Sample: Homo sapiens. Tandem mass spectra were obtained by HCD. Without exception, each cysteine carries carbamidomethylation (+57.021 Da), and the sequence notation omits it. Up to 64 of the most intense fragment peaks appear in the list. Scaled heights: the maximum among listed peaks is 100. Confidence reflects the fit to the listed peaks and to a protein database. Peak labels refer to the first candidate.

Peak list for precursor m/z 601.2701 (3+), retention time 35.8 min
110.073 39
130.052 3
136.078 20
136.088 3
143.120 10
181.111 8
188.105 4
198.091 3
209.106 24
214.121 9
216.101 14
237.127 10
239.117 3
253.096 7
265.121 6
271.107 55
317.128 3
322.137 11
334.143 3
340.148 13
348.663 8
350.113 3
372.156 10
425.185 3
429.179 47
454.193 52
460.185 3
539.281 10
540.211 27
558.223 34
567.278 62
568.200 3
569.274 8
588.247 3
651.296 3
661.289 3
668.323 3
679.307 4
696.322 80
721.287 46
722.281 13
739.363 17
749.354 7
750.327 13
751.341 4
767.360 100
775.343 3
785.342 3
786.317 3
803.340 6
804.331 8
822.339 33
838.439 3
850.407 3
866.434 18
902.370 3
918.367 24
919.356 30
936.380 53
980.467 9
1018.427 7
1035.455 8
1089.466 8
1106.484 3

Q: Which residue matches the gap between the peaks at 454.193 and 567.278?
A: Delta = 113.085; match: leucine or isoleucine (L/I) (residue mass 113.084).

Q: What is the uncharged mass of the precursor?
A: From (m/z − 1.00728) × 3 we get 1800.788 Da.

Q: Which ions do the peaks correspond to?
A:
110.07,H immonium
136.08,Y immonium
181.11,a2
188.11,internal-NT-28
198.09,internal-NT-18
209.11,b2
214.12,internal-VN
216.10,internal-NT
237.13,internal-TY-28
239.12,internal-TH
253.10,y2-18
265.12,internal-TY
271.11,y2
322.14,b3-18
340.15,b3
348.66,b6^2+
372.16,y3
425.19,internal-EGTH
429.18,y4
454.19,b4
460.19,y8-17^2+
539.28,a5
540.21,y5-18
558.22,y5
567.28,b5
668.32,a6
696.32,b6
721.29,y6
739.36,a7
749.35,b7-18
750.33,b7-17
767.36,b7
804.33,y7-18
822.34,y7
838.44,a8
866.43,b8
918.37,y8-18
919.36,y8-17
936.38,y8
980.47,b9
1018.43,y9-17
1035.46,y9
1089.47,y10-17
1106.48,y10

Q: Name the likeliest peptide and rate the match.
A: HAMNLEAVNTYEGTHD, secure